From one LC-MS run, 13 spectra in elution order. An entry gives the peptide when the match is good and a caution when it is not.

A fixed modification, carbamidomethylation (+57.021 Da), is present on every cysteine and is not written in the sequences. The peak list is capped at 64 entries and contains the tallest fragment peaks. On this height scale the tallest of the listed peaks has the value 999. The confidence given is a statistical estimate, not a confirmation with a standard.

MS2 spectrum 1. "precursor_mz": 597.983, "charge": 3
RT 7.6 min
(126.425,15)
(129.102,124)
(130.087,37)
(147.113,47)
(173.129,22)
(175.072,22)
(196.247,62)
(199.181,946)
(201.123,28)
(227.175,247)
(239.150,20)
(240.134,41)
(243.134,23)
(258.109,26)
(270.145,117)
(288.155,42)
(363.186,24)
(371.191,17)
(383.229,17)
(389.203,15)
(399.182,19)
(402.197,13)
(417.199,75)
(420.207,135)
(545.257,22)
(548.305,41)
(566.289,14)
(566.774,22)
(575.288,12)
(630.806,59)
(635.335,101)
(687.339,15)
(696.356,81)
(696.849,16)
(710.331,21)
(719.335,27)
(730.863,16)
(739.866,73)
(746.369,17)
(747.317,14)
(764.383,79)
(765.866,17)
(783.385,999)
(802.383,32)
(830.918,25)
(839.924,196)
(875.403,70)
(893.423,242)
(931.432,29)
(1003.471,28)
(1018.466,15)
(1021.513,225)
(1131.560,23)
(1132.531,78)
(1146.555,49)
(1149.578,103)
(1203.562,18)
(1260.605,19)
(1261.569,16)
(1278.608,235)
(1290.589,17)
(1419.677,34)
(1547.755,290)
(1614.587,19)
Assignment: IISSIEQKEESKGSEK
Confidence: firm, 99%
Chemical formula: C75H130N20O30
Theoretical neutral mass: 1790.9262 Da
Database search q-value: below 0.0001
Source protein: 14-3-3 domain-containing protein (SMACR_04577, A0A8S9A2I6)
Location: 42-57
Species: Sordaria macrospora
Explained peaks: y(14)^2+ = 783.39; a(2) = 199.18; y(14)-H2O = 1547.76; b(2) = 227.18; y(8) = 893.42; y(11) = 1278.61; y(9) = 1021.51; y(15)^2+ = 839.92; y(4) = 420.21; y(1)-H2O = 129.10; internal ISS-H2O = 270.15; y(10) = 1149.58; y(6) = 635.34; y(12)^2+ = 696.36; y(7) = 764.38; y(10)-NH3 = 1132.53; internal SSIE = 417.20; y(13)^2+ = 739.87; y(8)-H2O = 875.40; y(11)-H2O^2+ = 630.81; y(1) = 147.11; internal ISS = 288.16; y(5) = 548.31; y(1)-NH3 = 130.09; internal IS = 201.12; internal EQ = 258.11; y(15)-H2O^2+ = 830.92; y(3) = 363.19; y(10)-H2O = 1131.56; internal IE = 243.13; internal IS-CO = 173.13; y(10)-NH3^2+ = 566.77; internal SS = 175.07; y(11)-H2O = 1260.61; y(7)-H2O = 746.37; b(4)-H2O = 383.23; internal IEQ = 371.19; y(13)-H2O^2+ = 730.86; y(11)-NH3 = 1261.57; y(12)-H2O^2+ = 687.34; y(10)-H2O^2+ = 566.29; y(4)-H2O = 402.20; y(10)^2+ = 575.29

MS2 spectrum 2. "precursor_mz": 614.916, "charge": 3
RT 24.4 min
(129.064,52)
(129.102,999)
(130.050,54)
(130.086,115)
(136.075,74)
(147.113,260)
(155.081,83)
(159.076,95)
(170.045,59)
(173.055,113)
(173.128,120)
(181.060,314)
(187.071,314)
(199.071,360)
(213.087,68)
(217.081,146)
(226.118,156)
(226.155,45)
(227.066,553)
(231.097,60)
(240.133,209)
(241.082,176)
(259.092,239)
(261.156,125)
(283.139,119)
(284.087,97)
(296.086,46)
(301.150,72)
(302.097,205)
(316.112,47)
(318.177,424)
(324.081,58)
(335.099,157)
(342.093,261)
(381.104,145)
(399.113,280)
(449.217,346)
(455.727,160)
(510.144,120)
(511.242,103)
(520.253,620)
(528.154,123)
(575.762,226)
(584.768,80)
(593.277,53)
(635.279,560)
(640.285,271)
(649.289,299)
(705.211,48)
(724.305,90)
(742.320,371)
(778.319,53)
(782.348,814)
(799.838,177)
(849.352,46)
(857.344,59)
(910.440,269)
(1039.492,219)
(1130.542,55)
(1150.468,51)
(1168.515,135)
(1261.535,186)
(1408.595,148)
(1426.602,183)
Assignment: EDDGEEEEKFDAMGNK
Confidence: firm, 99%
Chemical formula: C74H111N19O34S
Theoretical neutral mass: 1841.7262 Da
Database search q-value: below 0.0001
Source protein: Elongation factor 3 (SMACR_03040, A0A8S8ZNZ7)
Location: 1002-1017
Species: Sordaria macrospora
Explained peaks: y(1)-H2O = 129.10; y(7) = 782.35; y(5) = 520.25; y(6) = 635.28; b(2)-H2O = 227.07; y(3) = 318.18; y(13)^2+ = 742.32; y(4) = 449.22; internal GE = 187.07; y(11)^2+ = 649.29; b(4)-H2O = 399.11; y(11)-H2O^2+ = 640.29; y(8) = 910.44; b(3)-H2O = 342.09; y(1) = 147.11; internal EE = 259.09; y(10)-H2O^2+ = 575.76; y(9) = 1039.49; internal DGE = 302.10; y(12) = 1426.60; y(14)^2+ = 799.84; internal EE-H2O = 241.08; y(8)^2+ = 455.73; y(12)-H2O = 1408.60; a(2) = 217.08; y(10) = 1168.52; y(2) = 261.16; b(5)-H2O = 528.15; y(1)-NH3 = 130.09; internal DG = 173.06; y(9)-H2O^2+ = 511.24; internal DGE-H2O = 284.09; internal GE-CO = 159.08; y(10)^2+ = 584.77; y(3)-NH3 = 301.15; internal EE-CO = 231.10; y(15)^2+ = 857.34; internal GEE = 316.11

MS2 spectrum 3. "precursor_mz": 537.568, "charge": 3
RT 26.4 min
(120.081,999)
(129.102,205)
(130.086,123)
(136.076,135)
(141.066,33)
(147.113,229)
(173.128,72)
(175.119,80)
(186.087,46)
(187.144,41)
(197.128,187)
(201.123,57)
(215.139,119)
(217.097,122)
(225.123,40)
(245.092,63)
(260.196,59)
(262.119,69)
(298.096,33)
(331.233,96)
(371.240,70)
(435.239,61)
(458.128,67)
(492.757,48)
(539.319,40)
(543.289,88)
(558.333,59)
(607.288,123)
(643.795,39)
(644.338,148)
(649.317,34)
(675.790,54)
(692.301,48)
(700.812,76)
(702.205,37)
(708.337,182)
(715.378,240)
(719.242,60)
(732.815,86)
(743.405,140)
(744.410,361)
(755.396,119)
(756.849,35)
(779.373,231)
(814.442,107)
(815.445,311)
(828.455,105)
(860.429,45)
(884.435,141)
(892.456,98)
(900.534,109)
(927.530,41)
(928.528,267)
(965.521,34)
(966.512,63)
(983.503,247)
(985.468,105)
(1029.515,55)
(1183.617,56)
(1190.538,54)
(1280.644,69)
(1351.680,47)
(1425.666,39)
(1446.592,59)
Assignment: FNCCHLATGDM(ox)LR
Confidence: firm, 99%
Chemical formula: C65H103N21O21S3
Theoretical neutral mass: 1609.6800 Da
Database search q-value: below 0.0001
Source protein: Adenylate kinase (ADK1, A0A8S9A1C4)
Location: 64-76
Species: Sordaria macrospora
Explained peaks: imm F = 120.08; y(7)-CH4SO = 715.38; y(7) = 779.37; y(6) = 708.34; y(6)-CH4SO = 644.34; y(5) = 607.29; y(8)-CH4SO = 828.46; y(8) = 892.46; y(5)-CH4SO = 543.29; y(1) = 175.12; y(3)-CH4SO = 371.24; b(2) = 262.12; internal CCH = 458.13; b(2)-NH3 = 245.09; y(3) = 435.24; b(5) = 719.24; y(12)-NH3 = 1446.59; y(9) = 1029.52; y(9)-CH4SO = 965.52
Apparently also in the isolation window: ELANTVVESETYKK (3+), giving y(1) = 147.11; y(4) = 539.32; y(6) = 755.40; y(7) = 884.44; y(8) = 983.50; y(10) = 1183.62

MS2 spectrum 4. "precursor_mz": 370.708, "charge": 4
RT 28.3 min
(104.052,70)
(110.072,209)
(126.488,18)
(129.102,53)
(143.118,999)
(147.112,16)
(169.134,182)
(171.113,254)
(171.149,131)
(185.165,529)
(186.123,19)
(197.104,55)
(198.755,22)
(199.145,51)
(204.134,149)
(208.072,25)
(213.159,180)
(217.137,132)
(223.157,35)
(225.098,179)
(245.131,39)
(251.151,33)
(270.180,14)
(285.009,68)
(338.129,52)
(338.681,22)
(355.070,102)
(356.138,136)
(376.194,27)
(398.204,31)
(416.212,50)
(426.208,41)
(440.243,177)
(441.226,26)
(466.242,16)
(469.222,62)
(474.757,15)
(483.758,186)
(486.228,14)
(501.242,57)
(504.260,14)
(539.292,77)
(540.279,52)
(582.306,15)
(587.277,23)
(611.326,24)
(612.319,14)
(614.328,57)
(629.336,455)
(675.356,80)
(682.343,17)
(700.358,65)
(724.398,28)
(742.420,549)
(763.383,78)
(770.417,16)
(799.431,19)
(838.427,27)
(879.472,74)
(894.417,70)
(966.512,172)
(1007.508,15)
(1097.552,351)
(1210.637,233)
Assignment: AVVLMSHLGRPDGK
Confidence: firm, 99%
Chemical formula: C64H110N20O18S
Theoretical neutral mass: 1478.8028 Da
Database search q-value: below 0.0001
Source protein: Phosphoglycerate kinase (SMACR_03048, A0A8S8ZW14)
Location: 58-71
Species: Sordaria macrospora
Explained peaks: a(2) = 143.12; y(7) = 742.42; internal VL-CO = 185.17; y(6) = 629.34; y(10) = 1097.55; b(2) = 171.11; y(11) = 1210.64; imm H = 110.07; y(9)^2+ = 483.76; internal VL = 213.16; internal SH = 225.10; y(8)^2+ = 440.24; y(9) = 966.51; y(2) = 204.13; internal MSH = 356.14; internal LM-CO = 217.14; internal VV-CO = 171.15; y(8) = 879.47; imm M = 104.05; internal LMSH = 469.22; internal SH-CO = 197.10; y(1)-H2O = 129.10; internal MSH-H2O = 338.13; y(10)-H2O^2+ = 540.28; internal VV = 199.15; y(4) = 416.21; internal GRPD = 426.21; internal LM = 245.13; internal HL-CO = 223.16; internal HL = 251.15; y(4)-H2O = 398.20; y(6)-H2O = 611.33; y(2)-H2O = 186.12; y(1) = 147.11; y(9)-H2O^2+ = 474.76; b(3) = 270.18

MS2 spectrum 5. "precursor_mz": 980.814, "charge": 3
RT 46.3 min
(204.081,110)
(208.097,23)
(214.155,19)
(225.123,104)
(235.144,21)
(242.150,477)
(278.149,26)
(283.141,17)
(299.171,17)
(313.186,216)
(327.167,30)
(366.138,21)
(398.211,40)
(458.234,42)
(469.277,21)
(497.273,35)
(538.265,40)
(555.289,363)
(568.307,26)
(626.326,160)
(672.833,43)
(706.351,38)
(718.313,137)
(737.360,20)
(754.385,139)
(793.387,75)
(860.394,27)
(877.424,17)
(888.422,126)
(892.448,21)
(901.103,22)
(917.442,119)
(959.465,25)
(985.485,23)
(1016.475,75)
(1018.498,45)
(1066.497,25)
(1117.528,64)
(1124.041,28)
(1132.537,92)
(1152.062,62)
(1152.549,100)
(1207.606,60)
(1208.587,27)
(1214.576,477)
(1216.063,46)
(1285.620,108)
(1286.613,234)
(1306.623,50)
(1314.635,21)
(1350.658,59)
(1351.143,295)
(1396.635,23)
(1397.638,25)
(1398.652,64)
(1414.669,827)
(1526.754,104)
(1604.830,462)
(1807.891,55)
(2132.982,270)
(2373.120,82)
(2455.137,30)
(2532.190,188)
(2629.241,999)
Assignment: LQAPTGAGLPERGYDPGQNTYQAPPADR
Confidence: good, 90%
Chemical formula: C127H194N38O43
Theoretical neutral mass: 2939.4162 Da
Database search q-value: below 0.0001
Source protein: Aconitate hydratase, mitochondrial (SMACR_03518, A0A8S9A201)
Location: 511-538
Species: Sordaria macrospora
Explained peaks: y(13) = 1414.67; b(2) = 242.15; y(5) = 555.29; b(3) = 313.19; y(6) = 626.33; y(7) = 754.39; internal PERGYD = 718.31; y(8) = 917.44; b(15) = 1526.75; b(2)-NH3 = 225.12; y(10) = 1132.54; y(22) = 2373.12; y(9) = 1018.50; y(4) = 458.23; y(5)-NH3 = 538.27; internal PTGAGL = 497.27; internal APTG = 327.17; y(5)^2+ = 278.15; b(6) = 568.31; y(19)^2+ = 1066.50; y(13)-NH3 = 1397.64; y(25)^2+ = 1314.64; y(7)-NH3 = 737.36; a(2) = 214.16; internal GAGL = 299.17; internal PGQ = 283.14

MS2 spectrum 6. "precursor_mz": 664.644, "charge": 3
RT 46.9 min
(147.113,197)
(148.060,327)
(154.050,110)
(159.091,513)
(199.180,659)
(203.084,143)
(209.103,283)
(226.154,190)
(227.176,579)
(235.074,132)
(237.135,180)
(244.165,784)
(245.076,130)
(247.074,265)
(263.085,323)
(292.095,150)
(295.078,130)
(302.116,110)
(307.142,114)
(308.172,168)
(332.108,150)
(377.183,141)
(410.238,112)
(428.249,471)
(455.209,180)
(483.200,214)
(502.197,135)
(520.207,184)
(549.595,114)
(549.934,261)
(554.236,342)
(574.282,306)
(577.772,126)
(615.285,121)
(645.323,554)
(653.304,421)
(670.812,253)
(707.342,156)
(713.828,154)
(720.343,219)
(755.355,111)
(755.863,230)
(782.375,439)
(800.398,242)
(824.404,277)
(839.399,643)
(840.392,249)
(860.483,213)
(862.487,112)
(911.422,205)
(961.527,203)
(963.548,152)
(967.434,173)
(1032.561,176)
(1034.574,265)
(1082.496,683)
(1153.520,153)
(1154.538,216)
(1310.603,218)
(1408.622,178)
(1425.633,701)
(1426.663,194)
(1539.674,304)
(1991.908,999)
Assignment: MDVHAVWAGWGHASENPK
Confidence: firm, 99%
Chemical formula: C89H126N26O25S
Theoretical neutral mass: 1990.9108 Da
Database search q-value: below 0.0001
Source protein: Biotin carboxylase (SMACR_09567, A0A8S8ZG96)
Location: 134-151
Species: Sordaria macrospora
Explained peaks: p = 1991.91; y(2) = 244.17; y(10) = 1082.50; y(6) = 645.32; imm W = 159.09; y(7) = 782.38; b(6) = 653.30; b(5) = 554.24; y(5) = 574.28; b(2) = 247.07; b(4) = 483.20; y(1) = 147.11; y(2)-H2O = 226.15; a(4) = 455.21; b(9) = 967.43; internal VHA = 308.17; b(10) = 1153.52; y(15)^3+ = 549.60; y(14)^2+ = 755.36
Apparently also in the isolation window: M(ox)M(ox)ATFSVVPSPK (2+), giving b(2) = 295.08; y(4) = 428.25; y(8) = 860.48; y(9) = 961.53; y(10) = 1032.56

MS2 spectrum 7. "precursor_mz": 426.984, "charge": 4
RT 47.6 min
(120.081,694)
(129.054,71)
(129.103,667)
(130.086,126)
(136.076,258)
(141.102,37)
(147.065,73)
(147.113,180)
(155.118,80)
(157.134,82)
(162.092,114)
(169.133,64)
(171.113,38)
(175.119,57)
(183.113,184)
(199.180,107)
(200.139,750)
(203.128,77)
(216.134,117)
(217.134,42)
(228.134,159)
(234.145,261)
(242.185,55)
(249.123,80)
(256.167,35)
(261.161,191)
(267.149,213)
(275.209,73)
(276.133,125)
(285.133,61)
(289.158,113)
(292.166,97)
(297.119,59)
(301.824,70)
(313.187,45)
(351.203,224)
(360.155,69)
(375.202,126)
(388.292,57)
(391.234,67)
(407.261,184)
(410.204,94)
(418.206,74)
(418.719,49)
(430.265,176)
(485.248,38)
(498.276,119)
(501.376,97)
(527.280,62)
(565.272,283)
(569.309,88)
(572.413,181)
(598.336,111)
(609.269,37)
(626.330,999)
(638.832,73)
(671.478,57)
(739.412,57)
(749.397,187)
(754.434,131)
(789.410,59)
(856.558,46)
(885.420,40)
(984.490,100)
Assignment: YKVLQFHPFDPVSK
Confidence: good, 90%
Chemical formula: C83H121N19O20
Theoretical neutral mass: 1703.9035 Da
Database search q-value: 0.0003
Source protein: Plasma membrane ATPase (SMACR_02399, A0A8S8ZI81)
Location: 445-458
Species: Sordaria macrospora
Explained peaks: imm F = 120.08; y(1)-H2O = 129.10; y(2) = 234.15; imm Y = 136.08; y(1) = 147.11; y(4) = 430.27; y(1)-NH3 = 130.09; b(8)-H2O^2+ = 498.28; y(2)-H2O = 216.13; b(2) = 292.17; internal PFD = 360.16; b(3) = 391.23; y(5)-H2O = 527.28; y(7) = 789.41
Apparently also in the isolation window: NLGAFFGK (2+), giving b(2) = 228.13; y(3) = 351.20; y(5) = 569.31; y(6) = 626.33; y(7) = 739.41

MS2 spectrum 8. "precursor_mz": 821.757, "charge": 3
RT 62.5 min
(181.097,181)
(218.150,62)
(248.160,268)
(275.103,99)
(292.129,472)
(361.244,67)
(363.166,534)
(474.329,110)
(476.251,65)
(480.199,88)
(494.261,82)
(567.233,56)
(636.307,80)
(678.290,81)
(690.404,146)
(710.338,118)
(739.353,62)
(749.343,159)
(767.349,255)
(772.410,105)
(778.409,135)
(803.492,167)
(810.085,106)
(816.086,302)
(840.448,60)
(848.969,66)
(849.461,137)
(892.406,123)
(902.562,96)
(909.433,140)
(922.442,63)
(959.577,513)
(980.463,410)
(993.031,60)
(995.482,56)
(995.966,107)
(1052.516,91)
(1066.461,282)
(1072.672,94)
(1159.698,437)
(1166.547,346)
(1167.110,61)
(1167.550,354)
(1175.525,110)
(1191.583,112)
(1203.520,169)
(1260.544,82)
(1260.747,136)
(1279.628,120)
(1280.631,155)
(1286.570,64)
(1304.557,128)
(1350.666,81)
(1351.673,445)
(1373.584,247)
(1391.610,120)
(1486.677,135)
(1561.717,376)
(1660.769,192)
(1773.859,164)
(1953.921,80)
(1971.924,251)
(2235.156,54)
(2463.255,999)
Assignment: MPGGHSSIPSDHTSIGVLSELITK
Confidence: firm, 99%
Chemical formula: C106H175N29O36S
Theoretical neutral mass: 2462.2475 Da
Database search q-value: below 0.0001
Source protein: Peptidase M20 dimerisation domain-containing protein (SMACR_08404, A0A8S8ZI54)
Location: 307-330
Species: Sordaria macrospora
Explained peaks: p = 2463.26; y(9) = 959.58; y(11) = 1159.70; b(16) = 1561.72; p-NH3^3+ = 816.09; b(11) = 1066.46; y(2) = 248.16; b(8) = 767.35; b(20)-H2O = 1971.92; b(14)-H2O = 1373.58; b(17) = 1660.77; b(12) = 1203.52; y(7) = 803.49; b(18) = 1773.86; b(8)-H2O = 749.34; y(6) = 690.40; y(12) = 1260.75; b(15)-H2O = 1486.68; b(13) = 1304.56; b(14) = 1391.61; y(4) = 474.33; a(12) = 1175.53; y(8) = 902.56; y(10) = 1072.67; b(5) = 480.20; y(3) = 361.24; y(16)^2+ = 848.97; b(13)-H2O = 1286.57; a(8) = 739.35; y(16)-NH3^2+ = 840.45; b(6) = 567.23; b(20)^2+ = 995.48; y(22) = 2235.16
Apparently also in the isolation window: YQALWAQASEFEAK (2+), giving y(2) = 218.15; b(2) = 292.13; b(3) = 363.17; b(4) = 476.25; y(4) = 494.26; y(6) = 710.34; y(8) = 909.43; y(9) = 980.46; y(10) = 1166.55; y(11) = 1279.63; y(12) = 1350.67

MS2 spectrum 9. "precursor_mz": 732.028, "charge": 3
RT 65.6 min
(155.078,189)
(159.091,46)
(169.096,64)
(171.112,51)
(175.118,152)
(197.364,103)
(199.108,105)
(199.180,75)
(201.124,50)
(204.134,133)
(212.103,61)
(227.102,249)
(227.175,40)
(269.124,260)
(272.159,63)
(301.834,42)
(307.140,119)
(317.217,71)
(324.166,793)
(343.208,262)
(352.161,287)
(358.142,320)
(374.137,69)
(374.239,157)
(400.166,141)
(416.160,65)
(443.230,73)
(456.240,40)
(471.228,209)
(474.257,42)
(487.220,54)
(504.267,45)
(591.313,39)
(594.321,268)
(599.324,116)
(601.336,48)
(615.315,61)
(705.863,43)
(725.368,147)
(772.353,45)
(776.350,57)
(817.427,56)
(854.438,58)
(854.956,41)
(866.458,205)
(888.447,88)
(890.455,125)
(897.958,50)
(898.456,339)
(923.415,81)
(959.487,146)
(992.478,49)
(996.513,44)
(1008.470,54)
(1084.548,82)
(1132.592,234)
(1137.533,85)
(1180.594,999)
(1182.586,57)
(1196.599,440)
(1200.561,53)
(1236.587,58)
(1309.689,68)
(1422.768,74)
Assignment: GGPGMPEM(ox)LKPSSAIMGYGLGK
Confidence: fair, 80%
Explained peaks: y(12) = 1180.59; internal MPE = 358.14; y(6) = 594.32; b(4) = 269.12; y(4) = 374.24; y(7) = 725.37; b(5) = 400.17; y(2) = 204.13; y(3) = 317.22; internal PEM(ox) = 374.14; internal SAI = 272.16; b(3) = 212.10; internal PEM(ox)LK = 615.32; internal PEM(ox)L = 487.22; y(17)^2+ = 897.96; y(10) = 996.51

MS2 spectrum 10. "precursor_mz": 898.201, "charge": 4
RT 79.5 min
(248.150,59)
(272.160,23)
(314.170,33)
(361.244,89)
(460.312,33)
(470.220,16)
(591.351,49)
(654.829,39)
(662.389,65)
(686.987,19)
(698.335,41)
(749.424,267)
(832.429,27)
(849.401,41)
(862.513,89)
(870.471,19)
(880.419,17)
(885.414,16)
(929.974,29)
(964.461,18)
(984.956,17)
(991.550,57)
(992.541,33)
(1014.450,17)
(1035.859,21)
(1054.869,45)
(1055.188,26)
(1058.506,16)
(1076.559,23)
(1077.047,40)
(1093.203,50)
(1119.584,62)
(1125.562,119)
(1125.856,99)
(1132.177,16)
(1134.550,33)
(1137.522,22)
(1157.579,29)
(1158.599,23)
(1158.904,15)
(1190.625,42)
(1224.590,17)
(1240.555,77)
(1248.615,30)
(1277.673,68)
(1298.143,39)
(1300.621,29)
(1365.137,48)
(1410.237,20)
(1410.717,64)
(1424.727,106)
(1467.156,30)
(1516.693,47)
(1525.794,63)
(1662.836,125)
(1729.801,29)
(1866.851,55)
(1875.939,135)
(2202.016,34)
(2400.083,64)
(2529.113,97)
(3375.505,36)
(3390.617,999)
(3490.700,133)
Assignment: VVDDGNGNPKVEVDYLGGVHTFSAQEISAMVLTK
Confidence: firm, 99%
Chemical formula: C157H249N41O53S
Theoretical neutral mass: 3588.7770 Da
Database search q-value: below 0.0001
Source protein: non-chaperonin molecular chaperone ATPase (SMACR_04972, A0A8S8ZGD3)
Location: 164-197
Species: Sordaria macrospora
Explained peaks: y(7) = 749.42; y(18) = 1875.94; y(33) = 3490.70; y(15) = 1662.84; y(21)-NH3^2+ = 1125.56; y(13) = 1424.73; y(8) = 862.51; y(3) = 361.24; y(12) = 1277.67; y(6) = 662.39; y(14) = 1525.79; y(9) = 991.55; y(5) = 591.35; y(11) = 1190.63; b(16)-NH3^2+ = 849.40; b(3) = 314.17; y(4) = 460.31; y(18)-NH3^2+ = 929.97; y(23)^3+ = 832.43; internal ISA = 272.16; y(20)^2+ = 1076.56; y(26)^2+ = 1410.24; b(19)^2+ = 964.46; b(12) = 1224.59

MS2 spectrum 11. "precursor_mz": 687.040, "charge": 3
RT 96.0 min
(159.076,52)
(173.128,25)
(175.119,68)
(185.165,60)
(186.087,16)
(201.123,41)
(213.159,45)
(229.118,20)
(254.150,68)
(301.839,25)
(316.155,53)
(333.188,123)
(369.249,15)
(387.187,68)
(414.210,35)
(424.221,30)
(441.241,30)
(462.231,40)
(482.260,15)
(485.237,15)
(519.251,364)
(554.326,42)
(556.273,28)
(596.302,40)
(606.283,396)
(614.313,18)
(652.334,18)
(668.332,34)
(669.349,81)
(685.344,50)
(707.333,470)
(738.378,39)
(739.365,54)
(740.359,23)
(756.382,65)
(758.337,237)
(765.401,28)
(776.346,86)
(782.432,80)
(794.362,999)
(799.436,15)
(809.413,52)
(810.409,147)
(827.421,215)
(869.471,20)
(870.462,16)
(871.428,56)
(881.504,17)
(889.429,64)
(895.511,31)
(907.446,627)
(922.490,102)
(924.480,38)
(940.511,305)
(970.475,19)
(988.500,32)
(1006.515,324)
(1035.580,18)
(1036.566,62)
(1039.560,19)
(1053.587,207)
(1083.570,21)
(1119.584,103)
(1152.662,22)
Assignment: ASLDLNAAAILVLSTSGESAR
Confidence: firm, 99%
Chemical formula: C87H151N25O32
Theoretical neutral mass: 2058.0957 Da
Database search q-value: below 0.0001
Source protein: Pyruvate kinase (SMACR_04927, A0A8S8ZME6)
Location: 402-422
Species: Sordaria macrospora
Explained peaks: y(8) = 794.36; y(9) = 907.45; y(7) = 707.33; y(6) = 606.28; y(5) = 519.25; y(10) = 1006.52; b(10) = 940.51; b(9) = 827.42; b(11) = 1053.59; y(3) = 333.19; y(11) = 1119.58; b(10)-H2O = 922.49; y(8)-H2O = 776.35; b(4) = 387.19; b(3)-H2O = 254.15; y(1) = 175.12; b(8) = 756.38; y(9)-H2O = 889.43; b(11)-NH3 = 1036.57; internal LV-CO = 185.17; b(8)-NH3 = 739.37; b(2) = 159.08; b(9)-H2O = 809.41; b(7) = 685.34; internal LV = 213.16; internal SL = 201.12; y(4) = 462.23; b(6)-H2O = 596.30; b(8)-H2O = 738.38; b(7)-NH3 = 668.33; y(10)-H2O = 988.50; internal SL-CO = 173.13; b(12) = 1152.66; internal LD = 229.12; b(6) = 614.31; b(11)-H2O = 1035.58; internal NA = 186.09; b(5)-H2O = 482.26; internal AAIL = 369.25

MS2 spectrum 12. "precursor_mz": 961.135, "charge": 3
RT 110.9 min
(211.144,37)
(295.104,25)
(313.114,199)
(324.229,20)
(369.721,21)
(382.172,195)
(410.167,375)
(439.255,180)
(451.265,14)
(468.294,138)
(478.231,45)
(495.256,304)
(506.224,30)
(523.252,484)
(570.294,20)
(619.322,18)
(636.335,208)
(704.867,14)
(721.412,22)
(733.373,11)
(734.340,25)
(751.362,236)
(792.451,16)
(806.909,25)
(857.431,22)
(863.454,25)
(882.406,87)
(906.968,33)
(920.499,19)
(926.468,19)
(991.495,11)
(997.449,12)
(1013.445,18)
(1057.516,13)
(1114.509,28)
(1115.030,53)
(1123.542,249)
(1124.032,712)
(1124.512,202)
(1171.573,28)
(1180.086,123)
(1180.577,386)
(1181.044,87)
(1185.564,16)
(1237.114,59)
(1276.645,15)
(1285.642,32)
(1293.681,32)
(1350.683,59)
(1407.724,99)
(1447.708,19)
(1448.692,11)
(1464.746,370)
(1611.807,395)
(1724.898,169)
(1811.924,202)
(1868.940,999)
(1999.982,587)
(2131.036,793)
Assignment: (pyro)-QSNPLLDMMGSLFGGGGGGGGAGAAGGRPPVR
Confidence: firm, 99%
Chemical formula: C121H193N39O39S2
Theoretical neutral mass: 2880.3759 Da
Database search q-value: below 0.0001
Source protein: DUF410 domain protein (SMACR_07550, A0A8S8ZUD2)
Location: 299-330
Species: Sordaria macrospora
Explained peaks: y(23) = 1868.94; y(25) = 2131.04; y(24) = 1999.98; b(5) = 523.25; y(20) = 1611.81; b(4) = 410.17; y(19) = 1464.75; a(5) = 495.26; y(26)^2+ = 1123.54; b(7) = 751.36; b(6) = 636.34; y(22) = 1811.92; b(3) = 313.11; a(4) = 382.17; internal PLLD = 439.26; y(21) = 1724.90; y(4) = 468.29; y(27)^2+ = 1180.09; y(18) = 1407.72; b(8) = 882.41; y(17) = 1350.68; y(26)-NH3^2+ = 1115.03; internal PL = 211.14; y(16) = 1293.68; b(5)-NH3 = 506.22; y(27)-NH3^2+ = 1171.57; b(7)-NH3 = 734.34; b(3)-H2O = 295.10; y(7)-NH3 = 721.41; y(7)^2+ = 369.72; internal PLL = 324.23; internal PLLDM = 570.29; y(10)-NH3 = 920.50; y(19)-NH3 = 1447.71; y(23)-NH3^2+ = 926.47; b(9) = 1013.45; y(8)-NH3 = 792.45; y(16)-NH3 = 1276.65; y(4)-NH3 = 451.27; y(25)-NH3^2+ = 1057.52; y(24)-H2O^2+ = 991.50

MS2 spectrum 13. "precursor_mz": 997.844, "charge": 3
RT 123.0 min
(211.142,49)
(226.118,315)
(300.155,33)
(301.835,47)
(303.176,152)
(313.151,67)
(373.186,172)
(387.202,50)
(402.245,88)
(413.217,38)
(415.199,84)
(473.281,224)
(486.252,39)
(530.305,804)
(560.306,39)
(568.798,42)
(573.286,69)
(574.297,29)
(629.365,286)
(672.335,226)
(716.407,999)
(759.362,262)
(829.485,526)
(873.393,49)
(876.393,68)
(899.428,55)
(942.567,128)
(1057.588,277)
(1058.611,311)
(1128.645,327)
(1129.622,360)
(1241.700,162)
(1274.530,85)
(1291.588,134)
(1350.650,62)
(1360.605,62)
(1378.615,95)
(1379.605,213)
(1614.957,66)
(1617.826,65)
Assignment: GM(ox)PLASEM(ox)LDTISPQFLADLLSVGAVGAR
Confidence: firm, 99%
Chemical formula: C130H215N33O43S2
Theoretical neutral mass: 2990.5093 Da
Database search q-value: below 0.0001
Source protein: Phospho-2-dehydro-3-deoxyheptonate aldolase (SMACR_08477, A0A8S8ZI64)
Location: 152-180
Species: Sordaria macrospora
Explained peaks: y(8) = 716.41; y(6) = 530.31; y(9) = 829.49; y(12) = 1128.65; internal PQ = 226.12; y(7) = 629.37; y(11) = 1057.59; internal PQFLAD = 672.34; y(5) = 473.28; internal PQF = 373.19; y(13) = 1241.70; y(3) = 303.18; b(12) = 1291.59; y(10) = 942.57; b(13) = 1378.62; y(4) = 402.25; b(4) = 415.20; internal SPQ = 313.15; b(13)-H2O = 1360.61; a(4) = 387.20; internal PL = 211.14; internal LAD = 300.16

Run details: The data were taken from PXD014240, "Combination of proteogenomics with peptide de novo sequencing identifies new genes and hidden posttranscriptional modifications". Sample organism: Sordaria macrospora. Digestion enzyme: trypsin.